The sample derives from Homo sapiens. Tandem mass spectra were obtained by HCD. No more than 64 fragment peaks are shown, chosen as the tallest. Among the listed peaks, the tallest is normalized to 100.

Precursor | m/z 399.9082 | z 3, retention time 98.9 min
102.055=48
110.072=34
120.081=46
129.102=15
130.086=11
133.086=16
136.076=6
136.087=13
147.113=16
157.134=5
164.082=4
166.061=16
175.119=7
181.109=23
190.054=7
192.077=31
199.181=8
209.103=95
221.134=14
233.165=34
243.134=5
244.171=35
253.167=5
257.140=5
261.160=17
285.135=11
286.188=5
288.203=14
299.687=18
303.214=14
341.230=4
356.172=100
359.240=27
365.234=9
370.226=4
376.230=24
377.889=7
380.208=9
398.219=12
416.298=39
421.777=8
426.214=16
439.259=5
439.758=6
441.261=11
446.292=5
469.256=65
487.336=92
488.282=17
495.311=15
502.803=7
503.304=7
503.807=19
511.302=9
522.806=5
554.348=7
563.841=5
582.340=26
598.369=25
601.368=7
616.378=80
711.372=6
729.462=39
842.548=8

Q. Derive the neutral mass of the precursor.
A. With 1.00728 as the proton mass, (m/z − 1.00728) × 3 = 1196.703 Da.

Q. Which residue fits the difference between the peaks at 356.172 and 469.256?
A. A gap of 113.084 fits leucine or isoleucine (L/I), residue mass 113.084.

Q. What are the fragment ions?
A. 356.17 b3; 209.10 b2; 487.34 y4; 616.38 y5; 469.26 b4; 102.06 immonium E; 120.08 immonium F; 729.46 y6; 416.30 y3; 244.17 y4^2; 233.17 FL-CO internal; 110.07 immonium H; 582.34 b5; 598.37 y5-H2O; 376.23 y9^3; 181.11 a2; 299.69 y5-H2O^2; 261.16 FL internal; 147.11 y1; 495.31 y8^2; 129.10 y1-H2O; 303.21 y2; 398.22 HFL internal; 285.14 HF internal; 130.09 y1-NH3; 441.26 a4; 511.30 HFLL internal; 365.23 y6^2; 842.55 y7; 421.78 y7^2; 554.35 a5; 286.19 y2-NH3; 563.84 y9^2; 257.14 HF-CO internal; 243.13 LE internal; 341.23 ALR internal

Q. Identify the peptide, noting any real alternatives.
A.
- AHFLLEALRK (0.99)